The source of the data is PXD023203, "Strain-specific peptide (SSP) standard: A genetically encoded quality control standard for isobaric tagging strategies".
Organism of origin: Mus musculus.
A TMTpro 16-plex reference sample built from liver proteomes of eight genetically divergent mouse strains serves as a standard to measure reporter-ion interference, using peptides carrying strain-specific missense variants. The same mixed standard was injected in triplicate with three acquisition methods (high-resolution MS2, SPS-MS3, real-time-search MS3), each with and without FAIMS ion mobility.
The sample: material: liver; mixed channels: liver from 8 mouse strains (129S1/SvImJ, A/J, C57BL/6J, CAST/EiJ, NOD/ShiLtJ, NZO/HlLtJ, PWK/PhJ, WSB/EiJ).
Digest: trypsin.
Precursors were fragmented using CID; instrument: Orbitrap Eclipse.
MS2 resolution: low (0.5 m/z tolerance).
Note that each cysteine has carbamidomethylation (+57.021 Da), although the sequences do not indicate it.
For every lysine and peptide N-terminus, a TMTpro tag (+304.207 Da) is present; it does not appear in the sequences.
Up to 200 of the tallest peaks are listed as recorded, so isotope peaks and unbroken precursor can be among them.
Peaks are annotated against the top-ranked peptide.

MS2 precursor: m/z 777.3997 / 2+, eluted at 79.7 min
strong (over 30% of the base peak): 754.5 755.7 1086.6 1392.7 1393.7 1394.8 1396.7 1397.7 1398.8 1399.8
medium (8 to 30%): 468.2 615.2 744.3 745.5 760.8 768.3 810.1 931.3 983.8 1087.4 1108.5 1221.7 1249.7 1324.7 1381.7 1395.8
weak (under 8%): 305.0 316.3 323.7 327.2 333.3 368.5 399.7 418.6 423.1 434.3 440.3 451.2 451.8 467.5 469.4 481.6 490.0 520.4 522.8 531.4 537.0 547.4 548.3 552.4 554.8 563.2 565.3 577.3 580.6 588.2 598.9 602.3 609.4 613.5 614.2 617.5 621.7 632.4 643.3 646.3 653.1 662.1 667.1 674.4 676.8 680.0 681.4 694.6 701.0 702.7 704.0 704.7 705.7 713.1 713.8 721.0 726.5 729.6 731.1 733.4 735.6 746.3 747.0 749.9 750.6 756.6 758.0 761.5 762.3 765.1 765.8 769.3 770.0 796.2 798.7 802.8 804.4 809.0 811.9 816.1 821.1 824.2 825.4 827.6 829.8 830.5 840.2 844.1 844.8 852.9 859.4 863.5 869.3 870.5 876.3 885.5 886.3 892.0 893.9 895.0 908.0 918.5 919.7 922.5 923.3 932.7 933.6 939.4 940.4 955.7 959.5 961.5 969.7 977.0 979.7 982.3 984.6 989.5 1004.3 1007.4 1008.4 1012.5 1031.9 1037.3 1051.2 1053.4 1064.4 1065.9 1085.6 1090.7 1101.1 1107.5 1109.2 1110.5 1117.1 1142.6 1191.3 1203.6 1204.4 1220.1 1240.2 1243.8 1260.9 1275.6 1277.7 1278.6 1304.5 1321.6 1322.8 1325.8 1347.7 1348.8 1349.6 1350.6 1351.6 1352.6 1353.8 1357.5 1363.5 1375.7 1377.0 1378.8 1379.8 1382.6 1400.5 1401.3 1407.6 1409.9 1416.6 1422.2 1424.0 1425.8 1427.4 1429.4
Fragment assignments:
333.3: y3 +TGR
825.4: y7
939.4: y8 +N
1086.6: y9 +F
468.2: b1 +Y
615.2: b2 +F
1007.4: b5 +NS[Formyl]Y
1108.5: b6 +T
1221.7: b7 +L
989.5: b5-H2O
1203.6: b7-H2O
440.3: a1
768.3: prec-H2O²⁺
469.4: b1 isotope
940.4: y8 isotope
1008.4: b5 isotope
1087.4: y9 isotope
1204.4: b7-H2O isotope
Best candidate: YFNS[Formyl]YTLTGR
Estimated confidence: doubtful
Other contenders: none in contention
Precursor neutral mass: 1552.785 Da